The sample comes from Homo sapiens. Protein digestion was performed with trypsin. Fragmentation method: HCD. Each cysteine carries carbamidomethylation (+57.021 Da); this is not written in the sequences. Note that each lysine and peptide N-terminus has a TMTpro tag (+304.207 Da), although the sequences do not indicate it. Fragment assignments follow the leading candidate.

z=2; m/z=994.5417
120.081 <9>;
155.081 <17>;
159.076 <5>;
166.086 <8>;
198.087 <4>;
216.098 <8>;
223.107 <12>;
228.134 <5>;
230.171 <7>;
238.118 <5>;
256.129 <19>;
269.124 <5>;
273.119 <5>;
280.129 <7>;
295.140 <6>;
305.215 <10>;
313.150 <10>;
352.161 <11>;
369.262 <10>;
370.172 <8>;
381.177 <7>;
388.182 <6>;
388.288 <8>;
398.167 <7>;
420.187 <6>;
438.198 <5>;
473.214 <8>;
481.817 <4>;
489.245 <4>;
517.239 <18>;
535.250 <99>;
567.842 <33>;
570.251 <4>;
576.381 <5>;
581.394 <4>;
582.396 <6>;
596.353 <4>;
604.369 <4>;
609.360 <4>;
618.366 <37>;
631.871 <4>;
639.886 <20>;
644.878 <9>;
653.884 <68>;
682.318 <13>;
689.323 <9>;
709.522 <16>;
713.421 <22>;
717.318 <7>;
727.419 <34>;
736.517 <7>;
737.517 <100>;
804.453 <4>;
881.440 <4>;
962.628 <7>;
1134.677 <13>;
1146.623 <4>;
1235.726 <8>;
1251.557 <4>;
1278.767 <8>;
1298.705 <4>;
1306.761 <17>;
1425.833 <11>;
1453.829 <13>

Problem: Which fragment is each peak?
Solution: 166.086 -> y1 | 223.107 -> y2 | 280.129 -> y3 | 381.177 -> y4 | 438.198 -> y5 | 535.250 -> y6 | 682.318 -> y7 | 1251.557 -> y14 | 737.517 -> b1 | 962.628 -> b4 | 1134.677 -> b6 | 1235.726 -> b7 | 618.366 -> b7^2 | 1306.761 -> b8 | 653.884 -> b8^2 | 1453.829 -> b9 | 727.419 -> b9^2 | 804.453 -> b11^2 | 420.187 -> y5-H2O | 517.239 -> y6-H2O | 609.360 -> b7-H2O^2 | 644.878 -> b8-H2O^2 | 709.522 -> a1 | 1278.767 -> a8 | 1425.833 -> a9 | 155.081 -> internal PG | 159.076 -> internal GT | 198.087 -> internal GTG-H2O | 216.098 -> internal GTG | 238.118 -> internal PGT-H2O | 256.129 -> internal PGT | 273.119 -> internal GTGG | 313.150 -> internal PGTG | 370.172 -> internal PGTGG | 398.167 -> internal PGAGD | 120.081 -> immonium F | 305.215 -> intact tag

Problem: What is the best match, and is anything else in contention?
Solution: KPGAGDTAFPGTGGF 99%

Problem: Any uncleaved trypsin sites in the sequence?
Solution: None present.

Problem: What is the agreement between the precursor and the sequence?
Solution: Referenced to the computed m/z of 994.5403, the error is +1.4 ppm.